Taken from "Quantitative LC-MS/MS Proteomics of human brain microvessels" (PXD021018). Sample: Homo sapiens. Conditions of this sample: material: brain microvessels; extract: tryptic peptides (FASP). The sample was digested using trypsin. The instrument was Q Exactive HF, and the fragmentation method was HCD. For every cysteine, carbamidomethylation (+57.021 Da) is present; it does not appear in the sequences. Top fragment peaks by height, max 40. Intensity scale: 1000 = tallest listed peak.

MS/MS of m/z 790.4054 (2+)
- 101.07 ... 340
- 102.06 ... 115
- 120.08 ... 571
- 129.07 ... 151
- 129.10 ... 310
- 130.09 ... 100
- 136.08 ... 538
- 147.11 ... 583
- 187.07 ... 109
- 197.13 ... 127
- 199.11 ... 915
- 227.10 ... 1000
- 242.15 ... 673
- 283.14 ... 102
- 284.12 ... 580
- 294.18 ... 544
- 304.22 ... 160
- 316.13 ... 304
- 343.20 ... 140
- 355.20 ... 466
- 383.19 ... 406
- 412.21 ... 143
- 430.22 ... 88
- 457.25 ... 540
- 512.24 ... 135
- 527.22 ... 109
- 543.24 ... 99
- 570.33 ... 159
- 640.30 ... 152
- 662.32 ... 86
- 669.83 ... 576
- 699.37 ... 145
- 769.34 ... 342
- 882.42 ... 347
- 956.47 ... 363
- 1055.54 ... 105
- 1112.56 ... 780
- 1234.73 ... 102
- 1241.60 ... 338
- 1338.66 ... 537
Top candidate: GAIPEGVEQEIYFK (0.99)
Mods: none; Elemental formula: C73H110N16O23; Intensity explained: 80%; Cleavages seen: 11 of 13; Protein: Tight junction protein 1 (TJP1, Q07157); Position in protein: 1661-1674; Protein's organism: Homo sapiens; Measured neutral mass: 1578.796 Da
Matched peaks:
101.07 a2
102.06 imm(E)
120.08 imm(F)
129.07 b2
129.10 y1-H2O
130.09 y1-NH3
136.08 imm(Y)
147.11 y1
187.07 int. EG
199.11 int. PE-CO
227.10 int. PE
242.15 b3
284.12 int. PEG
294.18 y2
383.19 int. PEGV
457.25 y3
512.24 int. PEGVE
570.33 y4
640.30 int. PEGVEQ
669.83 y11^2
699.37 y5
956.47 y7
1055.54 y8
1112.56 y9
1241.60 y10
1338.66 y11